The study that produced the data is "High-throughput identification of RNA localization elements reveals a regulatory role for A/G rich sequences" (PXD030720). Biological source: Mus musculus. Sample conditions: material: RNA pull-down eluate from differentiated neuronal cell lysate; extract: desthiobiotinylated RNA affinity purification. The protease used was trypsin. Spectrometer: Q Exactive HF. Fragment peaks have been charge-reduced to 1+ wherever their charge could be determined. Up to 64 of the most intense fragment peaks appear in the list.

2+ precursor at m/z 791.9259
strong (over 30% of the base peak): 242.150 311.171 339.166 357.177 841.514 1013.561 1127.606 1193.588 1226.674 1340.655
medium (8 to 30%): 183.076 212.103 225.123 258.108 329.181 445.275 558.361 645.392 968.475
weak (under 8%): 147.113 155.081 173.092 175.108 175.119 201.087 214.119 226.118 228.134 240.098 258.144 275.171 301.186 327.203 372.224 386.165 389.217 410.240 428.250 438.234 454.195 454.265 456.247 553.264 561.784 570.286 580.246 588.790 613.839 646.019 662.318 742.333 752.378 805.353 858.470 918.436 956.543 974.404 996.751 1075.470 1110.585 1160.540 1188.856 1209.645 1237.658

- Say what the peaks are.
  m/z 147.113: y1
m/z 173.092: a2
m/z 183.076: b2-H2O
m/z 201.087: b2
m/z 214.119: internal-VN
m/z 228.134: internal-AGV
m/z 240.098: b3-H2O
m/z 242.150: internal-IQ
m/z 258.108: b3
m/z 258.144: y2-NH3
m/z 275.171: y2
m/z 327.203: internal-AGVV
m/z 329.181: a4
m/z 339.166: b4-H2O
m/z 357.177: b4
m/z 386.165: internal-VNGD
m/z 428.250: y4-NH3
m/z 438.234: b5-H2O
m/z 445.275: y4
m/z 454.265: internal-PVSLG
m/z 456.247: b5
m/z 553.264: b6-NH3
m/z 558.361: y5
m/z 570.286: b6
m/z 613.839: y12(2+)
m/z 645.392: y6
m/z 742.333: b8
m/z 841.514: y8
m/z 956.543: y9
m/z 1013.561: y10
m/z 1110.585: y11-NH3
m/z 1127.606: y11
m/z 1209.645: y12-NH3
m/z 1226.674: y12

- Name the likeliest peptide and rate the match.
    EAGVVNGDPVSLGIQK	confident, 99%

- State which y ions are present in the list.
  y1, y2, y4, y5, y6, y8, y9, y10, y11 and y12.

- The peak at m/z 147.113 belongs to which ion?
  The m/z 147.113 peak is y1, meaning the last residue (K), charge 1+.